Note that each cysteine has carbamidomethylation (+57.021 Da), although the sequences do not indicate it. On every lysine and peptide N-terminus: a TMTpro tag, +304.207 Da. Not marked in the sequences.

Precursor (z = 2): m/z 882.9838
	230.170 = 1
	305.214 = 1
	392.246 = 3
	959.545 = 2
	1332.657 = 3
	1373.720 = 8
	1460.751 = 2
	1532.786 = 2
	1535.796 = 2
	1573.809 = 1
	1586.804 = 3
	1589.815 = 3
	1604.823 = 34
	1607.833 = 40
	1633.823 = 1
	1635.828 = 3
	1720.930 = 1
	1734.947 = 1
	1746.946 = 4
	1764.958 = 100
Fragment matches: precursor = 1764.958, y10 = 1373.720, b1 = 392.246, cleaved tag = 305.214
Peptide candidates:
* SPSTESQLASK with a sodium ion in place of a proton (+21.982 Da) (unlocalised) | outside chance

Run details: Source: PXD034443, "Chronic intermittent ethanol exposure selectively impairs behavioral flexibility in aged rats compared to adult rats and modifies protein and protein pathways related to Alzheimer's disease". This one is from Rattus norvegicus. Sample details: material: hippocampus; time: aged (70 weeks old at start); tmt mix: ethanol gavage and water gavage rats; fraction: 24. Digest: trypsin. Note that the instrument was Q Exactive HF.